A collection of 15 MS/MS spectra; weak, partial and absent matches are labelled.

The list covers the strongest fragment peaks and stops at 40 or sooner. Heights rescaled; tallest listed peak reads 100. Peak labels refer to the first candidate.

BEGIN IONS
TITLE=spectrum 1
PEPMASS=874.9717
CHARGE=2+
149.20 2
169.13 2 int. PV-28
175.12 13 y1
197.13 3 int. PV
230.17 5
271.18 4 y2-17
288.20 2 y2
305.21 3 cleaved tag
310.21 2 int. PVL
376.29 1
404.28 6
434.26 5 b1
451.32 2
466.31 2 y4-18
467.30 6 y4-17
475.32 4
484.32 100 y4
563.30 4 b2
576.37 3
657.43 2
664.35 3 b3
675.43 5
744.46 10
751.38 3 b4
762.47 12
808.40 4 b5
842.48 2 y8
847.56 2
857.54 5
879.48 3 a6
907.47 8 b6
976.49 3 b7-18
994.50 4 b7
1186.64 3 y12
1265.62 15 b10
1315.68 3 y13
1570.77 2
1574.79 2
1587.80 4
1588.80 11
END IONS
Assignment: [TMTpro]-EETSGVSVGDPVLR, probability 99%

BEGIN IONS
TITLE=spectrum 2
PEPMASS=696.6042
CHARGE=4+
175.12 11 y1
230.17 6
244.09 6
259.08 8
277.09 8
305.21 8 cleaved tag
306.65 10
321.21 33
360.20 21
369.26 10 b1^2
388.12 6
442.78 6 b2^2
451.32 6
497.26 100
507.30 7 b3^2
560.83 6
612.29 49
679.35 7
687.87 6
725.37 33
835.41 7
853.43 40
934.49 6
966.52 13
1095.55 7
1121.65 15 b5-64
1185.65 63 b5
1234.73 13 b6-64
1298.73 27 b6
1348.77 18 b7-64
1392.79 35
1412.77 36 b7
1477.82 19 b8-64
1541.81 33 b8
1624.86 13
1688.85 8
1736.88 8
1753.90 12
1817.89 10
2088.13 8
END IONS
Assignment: [TMTpro]-K[TMTpro]M[Oxidation]EGDLNEMEIQLN[Deamidated]HSNR, probability 25%; [TMTpro]-K[TMTpro]M[Oxidation]EGDLNEMEIQLNHSN[Deamidated]R, probability 15%; [TMTpro]-K[TMTpro]M[Oxidation]EGDLNEMEIQ[Deamidated]LNHSNR, probability 10%

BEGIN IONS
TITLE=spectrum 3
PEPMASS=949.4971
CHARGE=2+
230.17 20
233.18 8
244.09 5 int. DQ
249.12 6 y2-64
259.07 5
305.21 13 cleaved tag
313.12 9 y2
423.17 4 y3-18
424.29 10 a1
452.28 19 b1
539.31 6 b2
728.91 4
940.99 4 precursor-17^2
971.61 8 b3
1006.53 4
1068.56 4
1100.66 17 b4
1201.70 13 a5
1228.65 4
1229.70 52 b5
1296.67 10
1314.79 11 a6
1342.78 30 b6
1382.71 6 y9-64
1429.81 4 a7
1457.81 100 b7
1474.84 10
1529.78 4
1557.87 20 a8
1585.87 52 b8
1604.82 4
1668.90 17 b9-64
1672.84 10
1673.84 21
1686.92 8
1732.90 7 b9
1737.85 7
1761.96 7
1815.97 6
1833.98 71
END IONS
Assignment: [TMTpro]-FSK[TMTpro]EEIDQM[Oxidation]F, probability 99%

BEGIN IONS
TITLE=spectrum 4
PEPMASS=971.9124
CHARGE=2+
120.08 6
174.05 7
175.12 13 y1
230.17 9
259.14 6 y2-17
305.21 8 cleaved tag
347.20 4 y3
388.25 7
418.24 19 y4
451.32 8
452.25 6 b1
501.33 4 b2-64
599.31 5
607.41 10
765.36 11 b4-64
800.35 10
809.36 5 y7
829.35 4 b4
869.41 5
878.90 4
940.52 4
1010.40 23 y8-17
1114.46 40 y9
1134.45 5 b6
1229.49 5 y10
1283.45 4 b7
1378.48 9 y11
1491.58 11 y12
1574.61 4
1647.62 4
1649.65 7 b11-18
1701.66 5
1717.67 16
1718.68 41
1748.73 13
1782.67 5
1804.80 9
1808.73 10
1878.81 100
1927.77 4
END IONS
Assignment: [+304.2071]-M[+15.9949]LC[+45.9877]DSW[+31.9898]C[+45.9877]IEAATR, probability 40%

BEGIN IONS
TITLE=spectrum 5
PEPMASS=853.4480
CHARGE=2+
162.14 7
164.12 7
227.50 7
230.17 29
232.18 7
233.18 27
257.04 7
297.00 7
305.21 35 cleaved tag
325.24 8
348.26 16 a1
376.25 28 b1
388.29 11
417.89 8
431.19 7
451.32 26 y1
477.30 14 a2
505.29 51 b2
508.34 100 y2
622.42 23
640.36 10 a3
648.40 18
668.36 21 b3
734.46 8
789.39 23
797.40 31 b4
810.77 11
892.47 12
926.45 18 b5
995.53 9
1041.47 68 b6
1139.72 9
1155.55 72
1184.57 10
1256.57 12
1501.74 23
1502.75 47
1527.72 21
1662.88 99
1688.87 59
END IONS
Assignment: [TMTpro]-AEYEEDRGK[TMTpro] selected as M+1, probability 90%

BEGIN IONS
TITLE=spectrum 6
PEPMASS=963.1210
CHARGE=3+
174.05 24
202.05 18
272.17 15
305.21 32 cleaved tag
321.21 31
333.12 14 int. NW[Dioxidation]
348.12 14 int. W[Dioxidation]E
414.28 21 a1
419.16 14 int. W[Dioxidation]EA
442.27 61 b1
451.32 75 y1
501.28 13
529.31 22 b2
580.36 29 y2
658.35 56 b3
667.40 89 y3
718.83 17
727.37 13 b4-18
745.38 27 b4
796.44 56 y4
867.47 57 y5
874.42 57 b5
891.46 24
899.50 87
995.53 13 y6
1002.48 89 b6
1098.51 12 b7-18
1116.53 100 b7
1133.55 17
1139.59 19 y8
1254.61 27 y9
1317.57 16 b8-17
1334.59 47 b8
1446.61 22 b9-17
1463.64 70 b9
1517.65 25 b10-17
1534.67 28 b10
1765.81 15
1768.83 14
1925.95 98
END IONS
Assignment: [TMTpro]-HSESEQNW[Dioxidation]EAVDGSQAESEK[TMTpro], probability 90%

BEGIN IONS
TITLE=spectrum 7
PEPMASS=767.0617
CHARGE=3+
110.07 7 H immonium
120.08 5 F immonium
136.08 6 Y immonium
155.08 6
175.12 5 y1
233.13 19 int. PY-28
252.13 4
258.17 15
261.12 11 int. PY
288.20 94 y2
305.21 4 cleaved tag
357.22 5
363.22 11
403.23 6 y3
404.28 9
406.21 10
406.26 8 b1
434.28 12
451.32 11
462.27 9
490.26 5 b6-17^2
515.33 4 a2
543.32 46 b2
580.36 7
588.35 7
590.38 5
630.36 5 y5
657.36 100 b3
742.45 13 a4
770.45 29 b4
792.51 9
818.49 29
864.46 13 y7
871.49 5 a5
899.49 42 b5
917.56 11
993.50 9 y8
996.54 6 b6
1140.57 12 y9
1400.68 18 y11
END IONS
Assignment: [TMTpro]-THNLEPYFESFINN[Deamidated]LR, probability 99%

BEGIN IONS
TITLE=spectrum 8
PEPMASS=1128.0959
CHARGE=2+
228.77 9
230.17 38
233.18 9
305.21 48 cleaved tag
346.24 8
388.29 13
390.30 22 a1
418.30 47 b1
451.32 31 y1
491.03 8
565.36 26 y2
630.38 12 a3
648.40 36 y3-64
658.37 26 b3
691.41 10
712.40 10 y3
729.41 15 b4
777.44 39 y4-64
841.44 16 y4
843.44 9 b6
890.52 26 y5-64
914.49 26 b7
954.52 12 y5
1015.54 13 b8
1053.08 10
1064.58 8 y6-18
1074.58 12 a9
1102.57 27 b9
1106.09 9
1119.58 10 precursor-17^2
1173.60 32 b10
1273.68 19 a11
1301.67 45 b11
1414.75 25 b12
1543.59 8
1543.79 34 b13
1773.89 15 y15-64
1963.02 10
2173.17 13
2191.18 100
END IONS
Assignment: [TMTpro]-LE[Dehydrated]EAGGATSAQIEM[Oxidation]NK[TMTpro], probability 45%; [TMTpro]-LEE[Dehydrated]AGGATSAQIEM[Oxidation]NK[TMTpro], probability 45%

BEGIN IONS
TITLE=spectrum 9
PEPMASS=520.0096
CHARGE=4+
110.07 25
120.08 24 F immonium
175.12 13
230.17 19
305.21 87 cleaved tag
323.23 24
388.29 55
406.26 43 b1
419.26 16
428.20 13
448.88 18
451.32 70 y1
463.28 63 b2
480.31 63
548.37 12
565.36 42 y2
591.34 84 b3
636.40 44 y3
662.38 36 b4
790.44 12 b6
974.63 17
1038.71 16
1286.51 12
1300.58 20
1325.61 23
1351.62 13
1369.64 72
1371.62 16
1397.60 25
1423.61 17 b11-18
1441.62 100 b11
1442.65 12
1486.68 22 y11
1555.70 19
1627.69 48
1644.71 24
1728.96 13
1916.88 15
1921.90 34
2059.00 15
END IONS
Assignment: [TMTpro]-TGQAAGFSYTDANK[TMTpro] plus a calcium ion in place of two protons (+37.947 Da), site not determined, probability 90%

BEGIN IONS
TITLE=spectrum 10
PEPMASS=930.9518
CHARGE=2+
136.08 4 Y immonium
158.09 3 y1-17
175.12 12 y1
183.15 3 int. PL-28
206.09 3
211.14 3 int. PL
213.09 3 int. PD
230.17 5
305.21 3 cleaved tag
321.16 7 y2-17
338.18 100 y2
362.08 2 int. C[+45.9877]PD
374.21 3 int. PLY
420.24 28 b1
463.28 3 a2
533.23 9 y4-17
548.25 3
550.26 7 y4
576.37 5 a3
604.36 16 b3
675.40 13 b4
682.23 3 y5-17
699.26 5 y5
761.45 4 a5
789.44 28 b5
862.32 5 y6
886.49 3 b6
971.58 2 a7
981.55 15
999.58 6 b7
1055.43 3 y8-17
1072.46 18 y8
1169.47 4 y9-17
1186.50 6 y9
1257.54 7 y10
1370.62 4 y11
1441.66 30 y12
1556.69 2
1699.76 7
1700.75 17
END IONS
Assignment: [+304.2071]-N[+0.9840]ALANPLYC[+45.9877]PDYR, probability 90%

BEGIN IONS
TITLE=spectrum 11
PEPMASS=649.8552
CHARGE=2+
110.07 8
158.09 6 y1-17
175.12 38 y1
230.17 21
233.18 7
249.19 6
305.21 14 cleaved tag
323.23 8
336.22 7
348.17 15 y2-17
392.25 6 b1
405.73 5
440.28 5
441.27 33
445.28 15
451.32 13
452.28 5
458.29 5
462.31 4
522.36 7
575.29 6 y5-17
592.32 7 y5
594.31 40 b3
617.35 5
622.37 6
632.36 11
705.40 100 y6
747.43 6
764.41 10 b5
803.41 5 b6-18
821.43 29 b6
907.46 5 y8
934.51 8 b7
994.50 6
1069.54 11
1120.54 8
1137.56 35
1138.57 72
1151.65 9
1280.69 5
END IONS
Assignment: [TMTpro]-SSDLGGLW[Trp->Kynurenin]R, probability 90%

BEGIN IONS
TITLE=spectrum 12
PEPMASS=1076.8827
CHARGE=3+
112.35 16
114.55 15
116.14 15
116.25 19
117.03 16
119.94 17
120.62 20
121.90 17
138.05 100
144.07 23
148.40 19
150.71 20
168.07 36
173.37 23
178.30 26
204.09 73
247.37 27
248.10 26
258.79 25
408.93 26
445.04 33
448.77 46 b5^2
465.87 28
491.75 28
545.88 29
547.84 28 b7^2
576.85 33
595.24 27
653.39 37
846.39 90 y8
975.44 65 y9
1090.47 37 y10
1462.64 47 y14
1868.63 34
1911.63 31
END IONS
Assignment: [TMTpro]-RLGQHVVGM[Oxidation]APLSVGSLDDEPGGETETR selected as M+1, probability 50%; [TMTpro]-RLGQHVVGMAP[Oxidation]LSVGSLDDEPGGETETR selected as M+1, probability 5%

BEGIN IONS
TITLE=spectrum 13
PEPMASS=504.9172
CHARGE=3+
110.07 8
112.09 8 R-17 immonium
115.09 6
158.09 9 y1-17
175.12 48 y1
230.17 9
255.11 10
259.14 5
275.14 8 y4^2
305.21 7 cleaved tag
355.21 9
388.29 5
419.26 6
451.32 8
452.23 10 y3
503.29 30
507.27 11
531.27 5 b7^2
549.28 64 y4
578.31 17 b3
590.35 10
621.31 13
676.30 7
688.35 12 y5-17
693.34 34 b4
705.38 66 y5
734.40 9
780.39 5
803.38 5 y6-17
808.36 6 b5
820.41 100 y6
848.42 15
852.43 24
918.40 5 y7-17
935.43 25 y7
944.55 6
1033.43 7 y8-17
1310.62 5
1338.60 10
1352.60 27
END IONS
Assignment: [TMTpro]-GTDDDRPSW[Trp->Kynurenin]R, probability 85%

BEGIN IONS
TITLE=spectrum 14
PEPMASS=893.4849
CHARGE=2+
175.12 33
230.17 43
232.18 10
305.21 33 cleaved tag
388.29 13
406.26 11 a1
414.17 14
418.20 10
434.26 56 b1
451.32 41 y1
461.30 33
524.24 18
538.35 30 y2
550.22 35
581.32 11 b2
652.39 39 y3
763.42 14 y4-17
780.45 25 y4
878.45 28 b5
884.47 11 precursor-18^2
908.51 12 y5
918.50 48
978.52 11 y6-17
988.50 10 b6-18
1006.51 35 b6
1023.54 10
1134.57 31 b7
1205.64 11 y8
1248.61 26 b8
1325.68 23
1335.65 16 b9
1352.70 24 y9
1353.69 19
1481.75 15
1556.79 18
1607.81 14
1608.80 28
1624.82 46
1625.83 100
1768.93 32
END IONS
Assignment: [TMTpro]-EFD[Dehydrated]ISQQNSK[TMTpro], probability 80%; [TMTpro]-EFDIS[Dehydrated]QQNSK[TMTpro], probability 5%

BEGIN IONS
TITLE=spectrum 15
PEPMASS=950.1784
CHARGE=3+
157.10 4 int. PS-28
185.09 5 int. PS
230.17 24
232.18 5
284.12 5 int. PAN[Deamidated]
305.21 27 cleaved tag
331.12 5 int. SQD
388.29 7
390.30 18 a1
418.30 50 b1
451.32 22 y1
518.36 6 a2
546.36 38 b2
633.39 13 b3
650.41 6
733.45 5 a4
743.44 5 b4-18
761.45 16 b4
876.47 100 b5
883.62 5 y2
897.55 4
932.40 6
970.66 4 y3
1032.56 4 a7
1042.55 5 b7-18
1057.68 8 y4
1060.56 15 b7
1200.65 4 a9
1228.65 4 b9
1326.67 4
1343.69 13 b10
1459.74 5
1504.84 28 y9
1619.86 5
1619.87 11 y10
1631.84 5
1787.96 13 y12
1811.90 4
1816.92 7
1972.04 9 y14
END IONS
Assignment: [TMTpro]-LQSQDPSPAN[Deamidated]GSSSESSK[TMTpro]K[TMTpro] selected as M+1, probability 90%

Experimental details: In terms of species, the sample is from Mus musculus. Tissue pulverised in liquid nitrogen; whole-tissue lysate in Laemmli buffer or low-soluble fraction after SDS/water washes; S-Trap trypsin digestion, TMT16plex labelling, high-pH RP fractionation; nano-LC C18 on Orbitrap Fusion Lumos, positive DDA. The proteins were cleaved with trypsin. Instrument of acquisition: Orbitrap Fusion Lumos.